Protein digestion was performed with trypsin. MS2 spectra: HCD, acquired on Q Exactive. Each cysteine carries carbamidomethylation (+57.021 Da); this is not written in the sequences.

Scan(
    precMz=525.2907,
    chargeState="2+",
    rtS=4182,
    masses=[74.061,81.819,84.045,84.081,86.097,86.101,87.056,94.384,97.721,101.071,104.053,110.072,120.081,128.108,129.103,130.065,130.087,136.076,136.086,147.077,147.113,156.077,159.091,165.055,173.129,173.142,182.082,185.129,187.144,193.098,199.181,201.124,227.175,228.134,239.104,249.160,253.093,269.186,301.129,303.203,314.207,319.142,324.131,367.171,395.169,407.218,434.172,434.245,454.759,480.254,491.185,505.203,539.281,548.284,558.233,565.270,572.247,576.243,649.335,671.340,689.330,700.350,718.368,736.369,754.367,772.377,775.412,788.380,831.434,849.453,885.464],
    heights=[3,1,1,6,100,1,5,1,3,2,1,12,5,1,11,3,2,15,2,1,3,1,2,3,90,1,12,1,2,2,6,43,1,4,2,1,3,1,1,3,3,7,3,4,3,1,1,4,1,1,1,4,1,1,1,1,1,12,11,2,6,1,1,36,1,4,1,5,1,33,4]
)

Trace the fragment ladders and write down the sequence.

The precursor's neutral mass is 1048.567 Da, given m/z 525.2907 and charge 2+.

Stepping through the y ions from the C-terminus, beginning from water plus a proton (19.018):
y1 147.113: +128.095 = K
y 303.203: +156.090 = a gap that may be R, or G + V (this step gives no order)
y 434.245: +131.042 = M
y 548.284: +114.039 = N
y 649.335: +101.051 = T
y 736.369: +87.034 = S
y 849.453: +113.084 = L/I
From the final y ion to the whole peptide (MH+): 200.12 = a gap that may be L/I + S, or T + V (this step gives no order)

b ladder as read from the N-terminus, with a proton (1.007) as the base:
b2 201.124: +200.117 = a gap that may be L/I + S, or T + V (this step gives no order)
b3 314.207: +113.083 = L/I

These singly charged ions give only part of the sequence: {200.117}LSTNM{156.090}K. Leu and Ile weigh the same, so both are written L.

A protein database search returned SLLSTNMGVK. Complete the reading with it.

SL accounts for the 200.117 gap (calc. 200.116).
GV accounts for the 156.090 gap (calc. 156.090).
Its calculated mass is 1048.559 Da, and the precursor gives 1048.567.

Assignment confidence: 99%
Annotated peaks: 74.061 -> Imm-T; 84.081 -> Imm-K-NH3; 86.097 -> Imm-L/I; 87.056 -> Imm-N; 104.053 -> Imm-M; 129.103 -> y_1-H2O; 130.087 -> y_1-NH3; 147.113 -> y_1; 173.129 -> a_2; 199.181 -> internal LL-CO; 201.124 -> b_2; 227.175 -> internal LL; 303.203 -> y_3; 314.207 -> b_3; 434.172 -> internal STNM; 434.245 -> y_4; 548.284 -> y_5; 649.335 -> y_6; 736.369 -> y_7; 831.434 -> y_8-H2O; 849.453 -> y_8